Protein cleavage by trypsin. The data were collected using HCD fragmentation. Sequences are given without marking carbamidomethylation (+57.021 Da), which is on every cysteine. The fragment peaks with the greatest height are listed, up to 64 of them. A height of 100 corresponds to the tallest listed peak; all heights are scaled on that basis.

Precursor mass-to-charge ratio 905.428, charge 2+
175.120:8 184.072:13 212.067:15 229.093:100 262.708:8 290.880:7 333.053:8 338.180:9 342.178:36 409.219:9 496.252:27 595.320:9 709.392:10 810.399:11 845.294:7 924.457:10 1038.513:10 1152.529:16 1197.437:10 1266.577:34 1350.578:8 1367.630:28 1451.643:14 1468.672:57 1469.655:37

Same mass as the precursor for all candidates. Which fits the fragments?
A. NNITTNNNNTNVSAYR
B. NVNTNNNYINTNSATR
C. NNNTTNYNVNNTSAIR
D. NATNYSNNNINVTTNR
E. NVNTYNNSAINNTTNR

Choice A (NNITTNNNNTNVSAYR). A count of matched b and y ions gives 14 for A, 1 for B, 3 for C, 1 for D and 1 for E.

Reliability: firm
Matched peaks:
- y1, 175.120
- b2-NH3, 212.067
- b2, 229.093
- y2, 338.180
- b3, 342.178
- y3, 409.219
- y4, 496.252
- y5, 595.320
- y7, 810.399
- y8, 924.457
- y9, 1038.513
- y10, 1152.529
- y11, 1266.577
- y12-NH3, 1350.578
- y12, 1367.630
- y13-NH3, 1451.643
- y13, 1468.672